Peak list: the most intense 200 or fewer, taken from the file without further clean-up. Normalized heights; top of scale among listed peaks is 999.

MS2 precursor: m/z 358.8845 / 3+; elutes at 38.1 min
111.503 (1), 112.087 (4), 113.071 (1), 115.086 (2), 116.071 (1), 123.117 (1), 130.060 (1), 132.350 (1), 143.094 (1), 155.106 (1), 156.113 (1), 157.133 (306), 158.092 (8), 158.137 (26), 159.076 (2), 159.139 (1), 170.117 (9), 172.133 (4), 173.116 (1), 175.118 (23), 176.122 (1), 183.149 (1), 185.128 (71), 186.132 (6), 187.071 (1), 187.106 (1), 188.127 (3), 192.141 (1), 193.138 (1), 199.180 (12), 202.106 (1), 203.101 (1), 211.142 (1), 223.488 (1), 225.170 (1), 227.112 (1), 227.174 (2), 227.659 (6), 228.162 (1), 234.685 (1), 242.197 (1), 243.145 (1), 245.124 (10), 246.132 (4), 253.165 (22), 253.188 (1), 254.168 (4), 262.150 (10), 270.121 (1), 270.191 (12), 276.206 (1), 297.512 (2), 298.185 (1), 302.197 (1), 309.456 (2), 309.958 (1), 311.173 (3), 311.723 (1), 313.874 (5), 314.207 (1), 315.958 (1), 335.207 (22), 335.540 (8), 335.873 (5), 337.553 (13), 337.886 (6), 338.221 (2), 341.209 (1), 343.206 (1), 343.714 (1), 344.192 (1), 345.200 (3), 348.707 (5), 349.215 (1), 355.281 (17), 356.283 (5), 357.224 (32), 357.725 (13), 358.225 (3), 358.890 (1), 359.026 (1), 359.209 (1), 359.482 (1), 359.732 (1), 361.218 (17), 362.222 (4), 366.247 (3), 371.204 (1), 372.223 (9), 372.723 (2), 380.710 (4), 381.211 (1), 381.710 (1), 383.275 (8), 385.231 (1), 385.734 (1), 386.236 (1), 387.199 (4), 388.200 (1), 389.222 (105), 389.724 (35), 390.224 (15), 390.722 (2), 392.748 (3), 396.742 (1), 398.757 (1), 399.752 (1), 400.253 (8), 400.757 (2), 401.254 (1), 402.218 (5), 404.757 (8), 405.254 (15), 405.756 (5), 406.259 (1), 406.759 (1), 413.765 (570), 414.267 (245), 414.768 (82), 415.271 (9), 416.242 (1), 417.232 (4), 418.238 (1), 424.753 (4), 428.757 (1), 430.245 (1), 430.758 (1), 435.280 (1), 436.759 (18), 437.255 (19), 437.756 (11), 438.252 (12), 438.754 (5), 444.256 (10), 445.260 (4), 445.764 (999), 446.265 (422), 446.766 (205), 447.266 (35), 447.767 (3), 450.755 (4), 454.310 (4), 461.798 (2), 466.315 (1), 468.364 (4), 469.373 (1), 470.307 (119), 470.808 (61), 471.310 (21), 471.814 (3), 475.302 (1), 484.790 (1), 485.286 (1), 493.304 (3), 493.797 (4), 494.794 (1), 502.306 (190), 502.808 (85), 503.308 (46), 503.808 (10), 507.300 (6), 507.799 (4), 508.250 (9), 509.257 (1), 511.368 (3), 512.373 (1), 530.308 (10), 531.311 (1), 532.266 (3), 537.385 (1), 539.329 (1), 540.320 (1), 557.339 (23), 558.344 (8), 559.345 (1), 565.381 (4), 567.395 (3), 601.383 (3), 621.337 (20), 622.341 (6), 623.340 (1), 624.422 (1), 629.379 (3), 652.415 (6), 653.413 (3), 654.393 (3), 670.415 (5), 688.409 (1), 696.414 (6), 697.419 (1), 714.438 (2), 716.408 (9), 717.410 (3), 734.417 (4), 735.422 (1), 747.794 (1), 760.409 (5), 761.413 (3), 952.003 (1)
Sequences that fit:
* ALIRIM[Oxidation]VSR 99%
Calculated mass: 1073.6379 Da; Mass error: -5.8 ppm; Intensity explained: 93%; Backbone bonds with an ion: 8 of 8; Taxon: Homo sapiens; Observed mass: 1073.632 Da; Order not fixed by the main ion series: none
Annotation: y1 +R at 175.118 | y2 +S at 262.150 | y3 +V at 361.218 | y4 +M[Oxidation] at 508.250 | y5 +I at 621.337 | y5^2+ at 311.173 | y6^2+ +R at 389.222 | y7^2+ +I at 445.764 | y7^3+ at 297.512 | y8^2+ +L at 502.306 | y8^3+ at 335.207 | b2 +AL at 185.128 | b4 +IR at 454.310 | b4^2+ at 227.659 | b5 +I at 567.395 | b6 +M[Oxidation] at 714.438 | y1-NH3 at 158.092 | y2-NH3 at 245.124 | y3-H2O at 343.206 | y3-NH3 at 344.192 | y4-CH4SO at 444.256 | y5-CH4SO at 557.339 | y6-NH3 at 760.409 | y6-CH4SO^2+ at 357.224 | y6-NH3^2+ at 380.710 | y7-CH4SO^2+ at 413.765 | y7-H2O^2+ at 436.759 | y7-NH3^2+ at 437.255 | y8-CH4SO^2+ at 470.307 | y8-H2O^2+ at 493.304 | y8-NH3^2+ at 493.797 | b6-H2O at 696.414 | a2 at 157.133 | precursor-CH4SO^3+ at 337.553 | int VS at 187.106 | int LI-CO at 199.180 | int LI at 227.174 | int IR-CO at 242.197 | int IR at 270.191 | int LIR at 383.275 | int IRIM[Oxidation] at 530.308 | immonium R-NH3 at 112.087 | a2 isotope at 158.137 | a2 2nd isotope at 159.139 | y1 isotope at 176.122 | b2 isotope at 186.132 | b4^2+ isotope at 228.162 | y8^3+ isotope at 335.540 | y8^3+ 2nd isotope at 335.873 | precursor-CH4SO^3+ isotope at 337.886 | precursor-CH4SO^3+ 2nd isotope at 338.221 | y6-CH4SO^2+ isotope at 357.725 | y6-CH4SO^2+ 2nd isotope at 358.225 | y3 isotope at 362.222 | y6-NH3^2+ isotope at 381.211 | y6^2+ isotope at 389.724 | y6^2+ 2nd isotope at 390.224 | y6^2+ 3rd isotope at 390.722 | y7-CH4SO^2+ isotope at 414.267 | y7-CH4SO^2+ 2nd isotope at 414.768 | y7-CH4SO^2+ 3rd isotope at 415.271 | y7-NH3^2+ isotope at 437.756 | y4-CH4SO isotope at 445.260 | y7^2+ isotope at 446.265 | y7^2+ 2nd isotope at 446.766 | y7^2+ 3rd isotope at 447.266 | y8-CH4SO^2+ isotope at 470.808 | y8-CH4SO^2+ 2nd isotope at 471.310 | y8-CH4SO^2+ 3rd isotope at 471.814 | y8^2+ isotope at 502.808 | y8^2+ 2nd isotope at 503.308 | y8^2+ 3rd isotope at 503.808 | y4 isotope at 509.257 | int IRIM[Oxidation] isotope at 531.311 | y5-CH4SO isotope at 558.344 | y5-CH4SO 2nd isotope at 559.345 | y5 isotope at 622.341 | y5 2nd isotope at 623.340 | b6-H2O isotope at 697.419 | y6-NH3 isotope at 761.413

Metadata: Organism: Homo sapiens. Cleaved with trypsin. Fragmentation mode: HCD.